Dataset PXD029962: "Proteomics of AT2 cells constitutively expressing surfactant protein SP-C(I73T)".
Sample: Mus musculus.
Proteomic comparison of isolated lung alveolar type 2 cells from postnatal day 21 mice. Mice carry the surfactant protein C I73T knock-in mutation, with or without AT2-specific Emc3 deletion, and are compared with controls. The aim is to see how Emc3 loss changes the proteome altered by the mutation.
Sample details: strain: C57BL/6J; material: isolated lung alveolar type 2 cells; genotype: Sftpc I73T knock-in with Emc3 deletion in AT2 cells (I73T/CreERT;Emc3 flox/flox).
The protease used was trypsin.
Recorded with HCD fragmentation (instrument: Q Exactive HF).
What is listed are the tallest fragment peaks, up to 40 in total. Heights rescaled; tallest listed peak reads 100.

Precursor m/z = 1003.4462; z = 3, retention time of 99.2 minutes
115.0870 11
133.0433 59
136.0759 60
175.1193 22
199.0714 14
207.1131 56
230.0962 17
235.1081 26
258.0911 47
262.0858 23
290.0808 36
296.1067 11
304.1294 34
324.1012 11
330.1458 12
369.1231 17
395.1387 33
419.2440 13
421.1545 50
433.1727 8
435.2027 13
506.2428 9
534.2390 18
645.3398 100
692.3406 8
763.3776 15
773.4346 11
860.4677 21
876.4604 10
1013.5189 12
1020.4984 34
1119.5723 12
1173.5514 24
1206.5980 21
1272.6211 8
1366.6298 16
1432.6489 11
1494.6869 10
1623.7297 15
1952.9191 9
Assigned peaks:
m/z 133.0433: Imm-C(cam)
m/z 136.0759: Imm-Y
m/z 175.1193: y_1
m/z 207.1131: a_2
m/z 230.0962: internal PC[+57.0215]-CO
m/z 235.1081: b_2
m/z 258.0911: internal PC[+57.0215]
m/z 262.0858: internal C[+57.0215]E-CO
m/z 290.0808: internal C[+57.0215]E
m/z 296.1067: internal YC[+57.0215]-CO
m/z 324.1012: internal YC[+57.0215]
m/z 395.1387: b_3
m/z 421.1545: internal PC[+57.0215]Y
m/z 435.2027: y_3
m/z 534.2390: internal PC[+57.0215]YI
m/z 645.3398: y_5
m/z 773.4346: y_6
m/z 860.4677: y_7
m/z 1020.4984: y_8
m/z 1119.5723: y_9
m/z 1206.5980: y_10
m/z 1366.6298: y_11
m/z 1494.6869: y_12
m/z 1623.7297: y_13
Sequence: AYC[+57.0215]EPC[+57.0215]YINTLEQC[+57.0215]SVC[+57.0215]SKPIMER
Certainty: 99%
Modifications: carbamidomethylation on C3, carbamidomethylation on C6, carbamidomethylation on C14 and carbamidomethylation on C17; Chemical formula: C125H198N34O42S5; Monoisotopic mass: 3007.3006 Da; Bonds covered: 13 of 23; Taxon: Mus musculus; Observed mass: 3007.317 Da; Order taken from the database: A1-Y2, E4-L11, P20-I21, M22-E23